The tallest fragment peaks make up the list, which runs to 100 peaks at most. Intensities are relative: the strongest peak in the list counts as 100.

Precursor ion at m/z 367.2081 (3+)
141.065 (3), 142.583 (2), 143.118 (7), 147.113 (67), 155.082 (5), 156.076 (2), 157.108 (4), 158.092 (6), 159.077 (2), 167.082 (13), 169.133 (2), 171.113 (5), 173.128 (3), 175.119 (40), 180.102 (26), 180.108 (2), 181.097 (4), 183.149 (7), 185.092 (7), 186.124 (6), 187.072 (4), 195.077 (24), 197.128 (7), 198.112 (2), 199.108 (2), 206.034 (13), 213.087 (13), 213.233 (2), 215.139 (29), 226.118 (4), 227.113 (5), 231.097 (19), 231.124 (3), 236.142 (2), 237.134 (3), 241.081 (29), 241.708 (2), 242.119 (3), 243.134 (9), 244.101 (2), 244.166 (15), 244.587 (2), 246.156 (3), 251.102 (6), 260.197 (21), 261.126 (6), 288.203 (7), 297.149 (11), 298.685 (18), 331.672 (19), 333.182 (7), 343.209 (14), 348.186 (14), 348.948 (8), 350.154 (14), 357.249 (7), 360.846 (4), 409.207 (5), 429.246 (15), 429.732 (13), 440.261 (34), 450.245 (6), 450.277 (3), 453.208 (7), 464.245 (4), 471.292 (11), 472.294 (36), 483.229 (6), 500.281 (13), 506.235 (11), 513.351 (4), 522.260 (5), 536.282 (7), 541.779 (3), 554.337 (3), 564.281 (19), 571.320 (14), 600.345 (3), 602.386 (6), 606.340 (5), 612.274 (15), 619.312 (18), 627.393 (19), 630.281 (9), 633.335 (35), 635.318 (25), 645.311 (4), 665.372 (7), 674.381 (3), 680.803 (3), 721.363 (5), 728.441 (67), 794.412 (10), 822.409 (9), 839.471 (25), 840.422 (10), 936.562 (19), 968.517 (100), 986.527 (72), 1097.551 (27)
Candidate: IEETNRPLK 0.99
Molecular formula: C47H82N14O16
Monoisotopic mass: 1098.6033 Da
Precursor mass error: -0.8 ppm
Intensity explained: 35%
Bond coverage: 8 of 8
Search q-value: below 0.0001
Taxon: Mus musculus
Neutral mass: 1098.602 Da
Peak assignments: y1 = 147.113, y2 = 260.197, y3 = 357.249, y4 = 513.351, y5 = 627.393, y6 = 728.441, y7²⁺ = 429.246, y8 = 986.527, b2 = 243.134, b7 = 840.422, y7-H2O = 839.471, y8-H2O = 968.517, b7-H2O = 822.409, a2 = 215.139

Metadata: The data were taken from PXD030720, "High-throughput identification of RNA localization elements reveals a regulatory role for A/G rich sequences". Organism of origin: Mus musculus. Experimental condition: material: RNA pull-down eluate from differentiated neuronal cell lysate; extract: desthiobiotinylated RNA affinity purification. Digest: trypsin. Measured on Q Exactive HF. Charge deconvolution was applied to those fragments whose charge was readable.